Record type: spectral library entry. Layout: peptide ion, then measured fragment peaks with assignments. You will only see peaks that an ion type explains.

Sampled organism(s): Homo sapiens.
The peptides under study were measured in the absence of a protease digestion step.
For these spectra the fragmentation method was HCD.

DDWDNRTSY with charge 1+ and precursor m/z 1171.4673
112.087 3 immonium R-NH3
159.092 26 immonium W
189.086 3 TS internal
230.077 3 DN internal
231.061 2 b(2)
271.153 5 NR internal
302.113 9 DW internal
417.143 6 b(3)
459.233 2 NRTS internal
509.236 4 y(4)-NH3
526.262 5 y(4)
532.167 7 b(4)
572.255 3 WDNR internal
622.295 4 y(5)-H2O
623.284 11 y(5)-NH3
640.306 100 y(5)
646.214 3 b(5)
738.313 3 y(6)-NH3
755.329 4 y(6)
774.317 2 a(6)
785.294 2 b(6)-NH3
802.315 7 b(6)
803.312 8 b(6) isotope
941.412 50 y(7)
990.394 3 b(8)
1056.439 19 y(8)
1153.444 4 parent-H2O
1154.452 17 parent-NH3
Probability: 99%